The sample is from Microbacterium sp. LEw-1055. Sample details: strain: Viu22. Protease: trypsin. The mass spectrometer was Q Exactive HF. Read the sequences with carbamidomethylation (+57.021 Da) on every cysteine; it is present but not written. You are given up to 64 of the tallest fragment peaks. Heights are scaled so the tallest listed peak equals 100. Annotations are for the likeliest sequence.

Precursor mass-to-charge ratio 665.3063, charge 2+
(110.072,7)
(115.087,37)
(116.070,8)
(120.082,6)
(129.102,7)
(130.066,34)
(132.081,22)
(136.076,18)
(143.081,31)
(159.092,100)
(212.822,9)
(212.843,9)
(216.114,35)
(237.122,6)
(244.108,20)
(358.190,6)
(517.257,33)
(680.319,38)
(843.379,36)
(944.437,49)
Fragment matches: 115.087 a(2), 116.070 y(1), 136.076 imm(Y), 143.081 b(2), 159.092 imm(W), 216.114 int(GW-CO), 244.108 int(GW), 517.257 y(5), 680.319 y(6), 843.379 y(7), 944.437 y(8)
Top candidate: AAGWTYYGMGRP 0.99
Modified residues: none | Elemental formula: C61H84N16O16S | Monoisotopic mass: 1328.5972 Da | Precursor error: +0.6 ppm | Explained intensity: 79% | Cleavages seen: 6 of 11 | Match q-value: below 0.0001 | Observed mass: 1328.598 Da | Order not fixed by the main ion series: G3-W4, G8-R11